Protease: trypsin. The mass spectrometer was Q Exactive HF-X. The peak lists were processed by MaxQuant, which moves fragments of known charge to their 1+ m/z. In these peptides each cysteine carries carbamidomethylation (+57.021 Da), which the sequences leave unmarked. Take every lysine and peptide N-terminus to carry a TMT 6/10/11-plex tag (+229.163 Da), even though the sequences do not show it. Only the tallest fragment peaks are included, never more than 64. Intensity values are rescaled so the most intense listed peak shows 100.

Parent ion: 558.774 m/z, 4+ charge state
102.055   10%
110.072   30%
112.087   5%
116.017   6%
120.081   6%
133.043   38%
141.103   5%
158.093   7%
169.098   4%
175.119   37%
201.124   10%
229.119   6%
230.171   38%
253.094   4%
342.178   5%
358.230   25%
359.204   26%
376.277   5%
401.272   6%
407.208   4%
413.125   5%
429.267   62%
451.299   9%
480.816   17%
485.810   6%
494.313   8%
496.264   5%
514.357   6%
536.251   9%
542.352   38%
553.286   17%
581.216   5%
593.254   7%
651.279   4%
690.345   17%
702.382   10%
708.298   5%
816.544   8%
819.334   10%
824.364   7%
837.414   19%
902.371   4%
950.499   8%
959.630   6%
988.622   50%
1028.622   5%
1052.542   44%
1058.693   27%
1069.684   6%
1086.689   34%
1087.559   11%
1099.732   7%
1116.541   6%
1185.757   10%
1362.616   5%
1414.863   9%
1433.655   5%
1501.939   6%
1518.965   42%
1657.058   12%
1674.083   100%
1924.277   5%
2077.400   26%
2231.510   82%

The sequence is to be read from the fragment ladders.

The 4+ precursor ion, m/z 558.774, has neutral mass 2231.067 Da.

y-ion series, C-terminus onward, starting at 19.018 (water plus a proton):
y1 175.119: +156.101 = R
y3 359.204: +184.085 = possibly P + S
y4 496.264: +137.060 = H
y5 553.286: +57.022 = G
y6 690.345: +137.059 = H
y7 837.414: +147.069 = F
y8 950.499: +113.085 = L/I
y9 1087.559: +137.060 = H
y11 1362.616: +275.057 = possibly C(+57.02) + D
y12 1433.655: +71.039 = A
The last y ion falls 798.42 short of MH+, which corresponds to a gap that this step does not resolve

Starting from a proton (1.007), the b series reads from the N-terminus:
b1 358.230: +357.223 = Q with the terminal +229.16
b2 429.267: +71.037 = A
b3 542.352: +113.085 = L/I
b4 702.382: +160.030 = C(+57.02)

Across the two ladders, b 702.382 to the complement of y 1433.655: 97.04 = P

That gives QALCPA[gap 275.057]HLFHGH[gap 184.085]R; these steps do not settle the rest. Any L could be I.

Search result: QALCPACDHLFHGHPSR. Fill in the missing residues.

The gap of 275.057 is C(+57.02)D, calculated 275.058.
The gap of 184.085 is PS, calculated 184.085.
Total: 2231.068 Da calculated, 2231.067 Da from the precursor.

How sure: firm
What each peak is: 110.072 = imm H, 112.087 = imm R-NH3, 120.081 = imm F, 133.043 = imm C(cam), 158.093 = y1-NH3, 175.119 = y1, 230.171 = whole tag, 342.178 = y3-NH3, 358.230 = b1, 359.204 = y3, 401.272 = a2, 413.125 = internal-CDH, 429.267 = b2, 496.264 = y4, 514.357 = a3, 542.352 = b3, 553.286 = y5, 581.216 = internal-PACDH, 690.345 = y6, 702.382 = b4, 837.414 = y7, 950.499 = y8, 1087.559 = y9, 1116.541 = precursor²⁺, 1362.616 = y11, 1433.655 = y12